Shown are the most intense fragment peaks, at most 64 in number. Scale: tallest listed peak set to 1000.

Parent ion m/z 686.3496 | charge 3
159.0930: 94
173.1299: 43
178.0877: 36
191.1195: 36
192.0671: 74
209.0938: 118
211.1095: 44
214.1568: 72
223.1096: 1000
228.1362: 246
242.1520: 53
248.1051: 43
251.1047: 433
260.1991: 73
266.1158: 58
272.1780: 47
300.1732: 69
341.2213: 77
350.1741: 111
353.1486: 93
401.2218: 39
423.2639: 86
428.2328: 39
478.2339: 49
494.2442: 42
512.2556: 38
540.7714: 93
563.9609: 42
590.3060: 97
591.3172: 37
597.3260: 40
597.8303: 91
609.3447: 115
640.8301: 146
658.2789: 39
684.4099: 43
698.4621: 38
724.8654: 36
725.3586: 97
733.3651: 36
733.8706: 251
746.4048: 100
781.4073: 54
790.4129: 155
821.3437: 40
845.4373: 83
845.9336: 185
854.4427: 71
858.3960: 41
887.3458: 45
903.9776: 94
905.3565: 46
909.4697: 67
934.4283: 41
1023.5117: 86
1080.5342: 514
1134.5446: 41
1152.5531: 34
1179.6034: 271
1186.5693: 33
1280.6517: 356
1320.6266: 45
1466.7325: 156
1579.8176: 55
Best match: SYVQLWTVGNYHWYLK - almost certain
Modifications: none | Calculated mass: 2056.0207 Da | Backbone bonds with an ion: 13 of 15 | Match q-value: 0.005 | Species: Mus musculus | Precursor neutral mass: 2056.027 Da
Fragment matches:
260.20	y2+ +LK
423.26	y3+ +Y
609.34	y4+ +W
746.40	y5+ +H
909.47	y6+ +Y
1023.51	y7+ +N
512.26	y7++
1080.53	y8+ +G
540.77	y8++
1179.60	y9+ +V
590.31	y9++
1280.65	y10+ +T
640.83	y10++
1466.73	y11+ +W
733.87	y11++
1579.82	y12+ +L
790.41	y12++
854.44	y13++ +Q
903.98	y14++ +V
251.10	b2+ +SY
350.17	b3+ +V
478.23	b4+ +Q
591.32	b5+ +L
725.36	y11-NH3++
781.41	y12-H2O++
845.44	y13-H2O++
845.93	y13-NH3++
223.11	a2+
214.16	int QL-CO
228.14	int VQ
242.15	int QL
272.18	int LW-CO
300.17	int LW
341.22	int VQL
401.22	int LWT
428.23	int QLW
159.09	imm. W

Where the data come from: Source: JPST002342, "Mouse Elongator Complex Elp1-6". The sample was sourced from Mus musculus. Purified complex crosslinked with sulfo-SDA and UV at 365 nm, gel band excised, reduced, alkylated, trypsin digested, StageTip desalted, SEC fractionated; 50 cm EASY-Spray C18 nanoLC, Orbitrap Fusion Lumos DDA, stepped HCD, charge 3+ to 7+. Digestion protease: trypsin. The measurements were made on Orbitrap Fusion Lumos.